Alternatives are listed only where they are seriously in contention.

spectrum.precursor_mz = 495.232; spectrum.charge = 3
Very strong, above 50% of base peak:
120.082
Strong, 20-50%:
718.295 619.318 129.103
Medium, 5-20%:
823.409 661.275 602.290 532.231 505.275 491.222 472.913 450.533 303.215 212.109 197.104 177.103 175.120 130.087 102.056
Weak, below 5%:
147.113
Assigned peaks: y1 +K at 147.11; y2 +R at 303.22; y4 +SD at 505.28; y5 +N at 619.32; y7 +GF at 823.41; b4 at 532.23; b5 +E at 661.28; b6 +G at 718.30; y1-H2O at 129.10; y1-NH3 at 130.09; y5-NH3 at 602.29; E immonium at 102.06; F immonium at 120.08
Interpretation: [Carbamidomethyl]-GRC[Carbamidomethyl]TEGFNSDRK
Assignment confidence: fair, 70%

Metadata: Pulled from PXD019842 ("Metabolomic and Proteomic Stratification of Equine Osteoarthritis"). The sample under study is from Equus caballus. Synovial fluid treated with hyaluronidase and filtered; native or ProteoMiner-depleted; trypsin (plus Lys-C for depleted) digestion; nanoLC Q Exactive, 60, 90 or 120 min gradients. The protease used was trypsin. Spectra were acquired on Q Exactive.